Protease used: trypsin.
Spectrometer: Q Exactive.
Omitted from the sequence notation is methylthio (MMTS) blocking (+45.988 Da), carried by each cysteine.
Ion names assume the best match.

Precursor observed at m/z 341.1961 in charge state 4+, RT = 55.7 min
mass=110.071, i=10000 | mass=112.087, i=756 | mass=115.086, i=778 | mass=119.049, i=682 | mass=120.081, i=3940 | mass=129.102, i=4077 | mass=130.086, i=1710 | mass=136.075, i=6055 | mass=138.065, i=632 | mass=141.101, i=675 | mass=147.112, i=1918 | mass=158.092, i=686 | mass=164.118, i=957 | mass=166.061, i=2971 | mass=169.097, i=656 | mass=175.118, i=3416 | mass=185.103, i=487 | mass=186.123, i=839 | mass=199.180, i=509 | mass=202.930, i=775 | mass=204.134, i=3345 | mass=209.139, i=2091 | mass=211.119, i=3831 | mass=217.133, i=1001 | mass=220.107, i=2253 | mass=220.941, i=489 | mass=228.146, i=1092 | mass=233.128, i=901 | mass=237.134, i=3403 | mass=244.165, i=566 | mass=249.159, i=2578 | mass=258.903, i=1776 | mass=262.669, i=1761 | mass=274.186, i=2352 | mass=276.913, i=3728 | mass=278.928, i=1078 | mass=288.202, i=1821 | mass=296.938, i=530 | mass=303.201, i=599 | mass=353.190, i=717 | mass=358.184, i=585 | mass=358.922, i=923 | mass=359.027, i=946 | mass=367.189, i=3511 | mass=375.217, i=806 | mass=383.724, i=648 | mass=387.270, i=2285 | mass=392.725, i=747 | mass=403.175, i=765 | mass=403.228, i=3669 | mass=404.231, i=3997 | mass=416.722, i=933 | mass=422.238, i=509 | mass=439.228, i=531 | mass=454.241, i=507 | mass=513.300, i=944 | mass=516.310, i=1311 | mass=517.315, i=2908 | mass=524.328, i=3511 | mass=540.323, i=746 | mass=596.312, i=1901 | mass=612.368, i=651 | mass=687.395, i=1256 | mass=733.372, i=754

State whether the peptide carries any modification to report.
Negative.

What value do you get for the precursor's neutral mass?
Multiplying (m/z − 1.00728) by 4 gives a neutral mass of 1360.755 Da.

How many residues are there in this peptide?
13 residues in total.

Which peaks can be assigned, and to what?
y1 +K 147.112
y2 +G 204.134
y3 +V 303.201
b2 +AR 228.146
b6 596.312
b7 +H 733.372
b7^2 367.189
b8^2 +V 416.722
y1-H2O 129.102
y1-NH3 130.086
y2-H2O 186.123
y5-NH3 513.300
y6-NH3 612.368
y7-NH3^2 375.217
b2-NH3 211.119
b7-H2O^2 358.184
immonium H 110.071
immonium R-NH3 112.087

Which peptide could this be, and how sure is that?
ARPDGVHVINVGK [high]

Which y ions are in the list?
y1, y2 and y3.

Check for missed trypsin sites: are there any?
No.

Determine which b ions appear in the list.
b2, b6, b7 and b8.

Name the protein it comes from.
Small ribosomal subunit protein uS2B (RPS0B, P46654), residues 40 to 52; number of other genes with the same peptide: 1.